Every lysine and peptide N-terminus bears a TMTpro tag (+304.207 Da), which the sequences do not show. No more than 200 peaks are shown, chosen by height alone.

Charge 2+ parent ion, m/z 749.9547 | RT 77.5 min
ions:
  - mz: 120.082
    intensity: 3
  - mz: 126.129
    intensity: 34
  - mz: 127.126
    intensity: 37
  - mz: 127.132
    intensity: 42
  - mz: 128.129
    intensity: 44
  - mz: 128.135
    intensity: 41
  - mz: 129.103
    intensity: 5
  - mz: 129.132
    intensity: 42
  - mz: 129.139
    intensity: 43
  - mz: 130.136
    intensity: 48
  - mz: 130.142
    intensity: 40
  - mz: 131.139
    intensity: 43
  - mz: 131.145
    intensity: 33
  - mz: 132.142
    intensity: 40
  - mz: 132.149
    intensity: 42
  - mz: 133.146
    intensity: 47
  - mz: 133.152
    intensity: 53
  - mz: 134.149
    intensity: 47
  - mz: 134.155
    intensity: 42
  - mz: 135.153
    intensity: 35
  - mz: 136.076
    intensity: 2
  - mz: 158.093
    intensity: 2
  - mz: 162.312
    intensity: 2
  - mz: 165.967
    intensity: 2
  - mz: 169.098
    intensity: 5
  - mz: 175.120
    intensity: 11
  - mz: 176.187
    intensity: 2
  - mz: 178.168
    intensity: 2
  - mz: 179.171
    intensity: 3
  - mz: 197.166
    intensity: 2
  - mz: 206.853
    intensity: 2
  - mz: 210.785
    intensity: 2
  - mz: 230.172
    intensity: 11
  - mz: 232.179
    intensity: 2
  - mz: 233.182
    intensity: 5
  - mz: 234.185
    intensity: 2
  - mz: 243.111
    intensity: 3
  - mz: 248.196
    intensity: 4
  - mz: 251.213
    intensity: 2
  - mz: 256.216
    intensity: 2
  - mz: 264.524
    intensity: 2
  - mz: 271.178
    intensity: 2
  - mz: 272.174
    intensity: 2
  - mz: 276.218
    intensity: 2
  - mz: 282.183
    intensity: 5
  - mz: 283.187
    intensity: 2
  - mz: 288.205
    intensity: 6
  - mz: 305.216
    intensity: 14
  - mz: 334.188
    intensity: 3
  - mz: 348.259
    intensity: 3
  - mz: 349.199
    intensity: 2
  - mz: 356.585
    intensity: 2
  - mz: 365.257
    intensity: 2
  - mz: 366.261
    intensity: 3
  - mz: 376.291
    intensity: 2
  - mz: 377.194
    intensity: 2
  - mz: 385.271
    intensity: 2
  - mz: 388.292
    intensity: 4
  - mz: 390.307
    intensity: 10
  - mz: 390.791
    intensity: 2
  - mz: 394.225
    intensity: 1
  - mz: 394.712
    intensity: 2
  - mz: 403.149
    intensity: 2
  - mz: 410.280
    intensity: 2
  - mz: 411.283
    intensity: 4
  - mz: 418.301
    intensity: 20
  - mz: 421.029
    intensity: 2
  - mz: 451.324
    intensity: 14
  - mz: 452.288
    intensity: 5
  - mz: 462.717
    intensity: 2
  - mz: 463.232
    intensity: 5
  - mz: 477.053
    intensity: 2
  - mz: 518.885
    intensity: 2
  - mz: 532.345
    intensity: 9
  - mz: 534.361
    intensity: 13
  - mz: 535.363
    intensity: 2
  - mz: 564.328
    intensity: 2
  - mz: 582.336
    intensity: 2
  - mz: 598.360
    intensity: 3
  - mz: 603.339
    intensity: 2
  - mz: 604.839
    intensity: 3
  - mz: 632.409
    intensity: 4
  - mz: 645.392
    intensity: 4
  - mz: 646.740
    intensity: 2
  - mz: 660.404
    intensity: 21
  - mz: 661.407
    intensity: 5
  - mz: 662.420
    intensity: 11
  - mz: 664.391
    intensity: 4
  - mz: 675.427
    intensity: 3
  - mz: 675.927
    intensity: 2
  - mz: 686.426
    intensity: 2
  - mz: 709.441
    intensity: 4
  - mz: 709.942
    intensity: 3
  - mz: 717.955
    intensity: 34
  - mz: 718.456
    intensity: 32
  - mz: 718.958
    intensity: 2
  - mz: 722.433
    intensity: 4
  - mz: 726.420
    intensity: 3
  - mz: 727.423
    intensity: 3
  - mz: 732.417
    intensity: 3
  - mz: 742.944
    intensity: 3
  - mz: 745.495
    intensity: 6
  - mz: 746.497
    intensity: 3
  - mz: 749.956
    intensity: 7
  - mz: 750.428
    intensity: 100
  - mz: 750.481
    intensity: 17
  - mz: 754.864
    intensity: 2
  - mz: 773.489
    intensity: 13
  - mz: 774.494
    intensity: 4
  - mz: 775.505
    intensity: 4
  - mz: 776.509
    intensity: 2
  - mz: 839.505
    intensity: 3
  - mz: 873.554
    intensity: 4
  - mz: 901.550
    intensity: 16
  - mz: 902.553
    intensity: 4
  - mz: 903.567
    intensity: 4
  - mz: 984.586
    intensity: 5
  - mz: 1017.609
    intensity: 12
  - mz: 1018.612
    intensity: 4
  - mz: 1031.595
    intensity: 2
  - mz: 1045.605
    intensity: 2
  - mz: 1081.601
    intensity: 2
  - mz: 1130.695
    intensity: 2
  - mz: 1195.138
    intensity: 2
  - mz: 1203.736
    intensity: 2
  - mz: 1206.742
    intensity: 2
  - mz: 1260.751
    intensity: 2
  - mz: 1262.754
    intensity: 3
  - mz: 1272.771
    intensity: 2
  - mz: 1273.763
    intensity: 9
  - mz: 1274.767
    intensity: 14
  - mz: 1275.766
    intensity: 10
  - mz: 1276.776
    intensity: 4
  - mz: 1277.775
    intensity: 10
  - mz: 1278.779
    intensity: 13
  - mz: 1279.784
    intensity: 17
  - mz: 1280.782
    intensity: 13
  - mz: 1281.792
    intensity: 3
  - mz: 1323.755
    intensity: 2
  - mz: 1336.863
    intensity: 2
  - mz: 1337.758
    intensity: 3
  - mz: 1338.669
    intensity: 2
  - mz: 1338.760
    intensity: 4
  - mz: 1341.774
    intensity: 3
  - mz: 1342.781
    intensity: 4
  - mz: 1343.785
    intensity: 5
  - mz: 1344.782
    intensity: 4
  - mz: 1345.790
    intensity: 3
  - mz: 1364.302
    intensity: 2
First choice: INQIQM(ox)K
Match confidence: 98%
Mods: oxidation on M6
Molecular formula: C53[13C]14H117N13[15N]4O18S
Mass error: +7.6 ppm
Explained intensity: 70%
Bond coverage: 6 of 6
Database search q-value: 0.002
Ion assignments:
- y1, 451.324
- y2, 598.360
- y3, 726.420
- y4, 839.505
- y6, 1081.601
- b1, 418.301
- b2, 532.345
- b3, 660.404
- b4, 773.489
- b5, 901.550
- y2-64, 534.361
- y3-64, 662.420
- y4-64, 775.505
- y5-64, 903.567
- y6-64, 1017.609
- b6-64, 984.586
- a1, 390.307
- a3, 632.409
- a4, 745.495
- a5, 873.554
- parent-64^2+, 717.955
- parent^2+, 749.956
- intact tag, 305.216
- reporter ion, 126.129
- reporter ion, 127.126
- reporter ion, 127.132
- reporter ion, 128.129
- reporter ion, 128.135
- reporter ion, 129.132
- reporter ion, 129.139
- reporter ion, 130.136
- reporter ion, 130.142
- reporter ion, 131.139
- reporter ion, 131.145
- reporter ion, 132.142
- reporter ion, 132.149
- reporter ion, 133.146
- reporter ion, 133.152
- reporter ion, 134.149
- reporter ion, 134.155
- reporter ion, 135.153
- y2-64 isotope, 535.363
- b3 isotope, 661.407
- parent-64^2+ isotope, 718.456
- parent-64^2+ 2nd isotope, 718.958
- y3 isotope, 727.423
- a4 isotope, 746.497
- b4 isotope, 774.494
- y4-64 isotope, 776.509
- b5 isotope, 902.553
- y6-64 isotope, 1018.612

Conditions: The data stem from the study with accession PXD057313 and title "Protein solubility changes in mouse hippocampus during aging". Biological source: Mus musculus. Peptides were produced with trypsin as the protease. Tandem mass spectra were obtained on Orbitrap Exploris 480 by means of HCD fragmentation.